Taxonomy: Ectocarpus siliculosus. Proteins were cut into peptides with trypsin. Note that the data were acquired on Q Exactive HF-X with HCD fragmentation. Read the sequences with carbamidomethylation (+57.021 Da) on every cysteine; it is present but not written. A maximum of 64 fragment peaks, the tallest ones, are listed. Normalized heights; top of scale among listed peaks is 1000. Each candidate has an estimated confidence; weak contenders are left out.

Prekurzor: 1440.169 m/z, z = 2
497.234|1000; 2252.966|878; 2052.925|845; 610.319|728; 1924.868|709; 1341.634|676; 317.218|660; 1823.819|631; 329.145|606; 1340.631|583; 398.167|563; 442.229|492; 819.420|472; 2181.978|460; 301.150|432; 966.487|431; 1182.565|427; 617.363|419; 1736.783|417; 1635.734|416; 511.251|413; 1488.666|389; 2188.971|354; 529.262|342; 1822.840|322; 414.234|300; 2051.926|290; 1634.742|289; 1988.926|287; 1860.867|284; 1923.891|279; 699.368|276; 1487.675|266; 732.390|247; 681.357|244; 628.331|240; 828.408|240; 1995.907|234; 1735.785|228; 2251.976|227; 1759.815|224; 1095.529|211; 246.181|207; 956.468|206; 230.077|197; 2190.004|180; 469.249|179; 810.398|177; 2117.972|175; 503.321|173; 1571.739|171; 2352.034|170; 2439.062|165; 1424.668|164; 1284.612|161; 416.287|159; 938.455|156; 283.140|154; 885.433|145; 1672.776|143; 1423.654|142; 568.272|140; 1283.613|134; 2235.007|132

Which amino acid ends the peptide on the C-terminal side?
Lysine [K].

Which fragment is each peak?
610.319 -> b7-H2O+, 1341.634 -> y13+ 13C, 317.218 -> y3+, 329.145 -> b4+, 1340.631 -> y13+, 442.229 -> b5+, 819.420 -> y8+, 301.150 -> a4+, 966.487 -> y9+, 1182.565 -> y11+, 617.363 -> y6+, 1736.783 -> y16+ 13C, 1635.734 -> y15+ 13C, 511.251 -> b6-H2O+, 1488.666 -> y14+ 13C, 529.262 -> b6+, 414.234 -> a5+, 2051.926 -> y20+, 1634.742 -> y15+, 699.368 -> b8+, 1487.675 -> y14+, 732.390 -> y7+, 681.357 -> b8-H2O+, 628.331 -> b7+, 828.408 -> b9+, 1735.785 -> y16+, 1095.529 -> y10+, 246.181 -> y2+, 956.468 -> b11+, 230.077 -> b3+, 810.398 -> b9-H2O+, 503.321 -> y5+, 1284.612 -> y12+ 13C, 416.287 -> y4+, 938.455 -> b11-H2O+, 885.433 -> b10+, 1283.613 -> y12+

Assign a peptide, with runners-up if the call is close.
N(+0.98)GGVLSVAEGATSTFM(+15.99)GTSEFSDNSVAVK - high

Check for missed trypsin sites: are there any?
No missed cleavages.

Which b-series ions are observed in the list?
b3, b4, b5, b6, b7, b8, b9, b10 and b11.